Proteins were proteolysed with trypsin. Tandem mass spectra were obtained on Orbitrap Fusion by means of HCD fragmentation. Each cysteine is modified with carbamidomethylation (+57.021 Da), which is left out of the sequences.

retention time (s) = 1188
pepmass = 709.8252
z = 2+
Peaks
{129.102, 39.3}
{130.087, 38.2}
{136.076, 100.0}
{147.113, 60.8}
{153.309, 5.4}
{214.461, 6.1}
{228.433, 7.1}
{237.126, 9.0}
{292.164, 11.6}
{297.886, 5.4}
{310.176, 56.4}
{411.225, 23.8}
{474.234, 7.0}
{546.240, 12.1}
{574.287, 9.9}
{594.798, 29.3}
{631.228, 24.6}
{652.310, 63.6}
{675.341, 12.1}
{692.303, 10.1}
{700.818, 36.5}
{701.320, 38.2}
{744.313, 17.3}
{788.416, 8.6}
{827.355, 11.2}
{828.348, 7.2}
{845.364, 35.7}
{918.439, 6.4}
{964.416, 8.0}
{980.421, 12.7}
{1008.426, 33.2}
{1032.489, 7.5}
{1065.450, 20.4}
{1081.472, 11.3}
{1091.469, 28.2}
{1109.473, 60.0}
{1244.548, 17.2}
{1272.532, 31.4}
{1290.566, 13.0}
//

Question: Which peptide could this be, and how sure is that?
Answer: DDREDITYTYK [secure]

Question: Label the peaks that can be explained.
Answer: 147.113 (y1), 310.176 (y2), 411.225 (y3), 574.287 (y4), 675.341 (y5), 788.416 (y6), 1032.489 (y8), 594.798 (y9^2), 652.310 (y10^2), 631.228 (b5), 744.313 (b6), 845.364 (b7), 1008.426 (b8), 1109.473 (b9), 1272.532 (b10), 129.102 (y1-18), 130.087 (y1-17), 292.164 (y2-18), 827.355 (b7-18), 828.348 (b7-17), 1091.469 (b9-18), 546.240 (b9-18^2), 1081.472 (a9), 1244.548 (a10), 700.818 (precursor-18^2), 701.320 (precursor-17^2), 136.076 (imm(Y))

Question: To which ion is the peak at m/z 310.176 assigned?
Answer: m/z 310.176 is due to y2, that is, the last 2 residues (YK), charge 1+.

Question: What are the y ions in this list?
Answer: y1, y2, y3, y4, y5, y6, y8, y9 and y10.

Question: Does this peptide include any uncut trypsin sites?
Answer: After R3; 1 in total.